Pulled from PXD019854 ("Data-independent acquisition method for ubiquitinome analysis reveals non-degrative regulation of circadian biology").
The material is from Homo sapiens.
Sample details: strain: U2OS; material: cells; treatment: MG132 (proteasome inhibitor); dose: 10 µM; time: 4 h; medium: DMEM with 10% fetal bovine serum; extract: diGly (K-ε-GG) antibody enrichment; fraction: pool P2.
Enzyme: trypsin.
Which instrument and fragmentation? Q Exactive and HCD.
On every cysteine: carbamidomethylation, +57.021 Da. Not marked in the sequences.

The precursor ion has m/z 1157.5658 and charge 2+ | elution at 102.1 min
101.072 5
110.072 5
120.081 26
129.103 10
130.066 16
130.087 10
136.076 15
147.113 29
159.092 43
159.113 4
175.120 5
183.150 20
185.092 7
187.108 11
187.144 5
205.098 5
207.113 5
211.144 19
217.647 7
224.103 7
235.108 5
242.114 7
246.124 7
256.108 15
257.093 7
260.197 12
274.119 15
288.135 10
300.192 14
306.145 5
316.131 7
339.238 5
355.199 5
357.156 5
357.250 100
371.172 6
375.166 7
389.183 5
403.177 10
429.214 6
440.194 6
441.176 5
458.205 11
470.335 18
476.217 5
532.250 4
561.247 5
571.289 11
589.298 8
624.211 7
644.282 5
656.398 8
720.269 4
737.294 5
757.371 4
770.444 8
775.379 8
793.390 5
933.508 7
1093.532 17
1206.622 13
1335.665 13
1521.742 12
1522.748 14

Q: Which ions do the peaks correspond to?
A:
- 147.11: y1 +K
- 260.20: y2 +L
- 357.25: y3 +P
- 470.34: y4 +I
- 656.40: y6 +GE
- 770.44: y7 +N
- 933.51: y8 +Y
- 1093.53: y9 +C
- 1206.62: y10 +I
- 1335.67: y11 +E
- 1521.74: y12 +W
- 274.12: b2 +WS
- 793.39: b7
- 129.10: y1-H2O
- 130.09: y1-NH3
- 339.24: y3-H2O
- 256.11: b2-H2O
- 403.18: b3-H2O
- 561.25: b5-H2O
- 775.38: b7-H2O
- 246.12: a2
- 183.15: internal IP-CO
- 205.10: internal FG
- 207.11: internal SF-CO
- 211.14: internal IP
- 235.11: internal SF
- 288.14: internal WE-CO
- 306.15: internal FGT
- 316.13: internal WE
- 429.21: internal LWE
- 120.08: imm. F
- 136.08: imm. Y
- 159.09: imm. W
- 1522.75: y12+i

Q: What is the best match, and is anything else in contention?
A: WSFGTTLWEICYNGEIPLK - 99%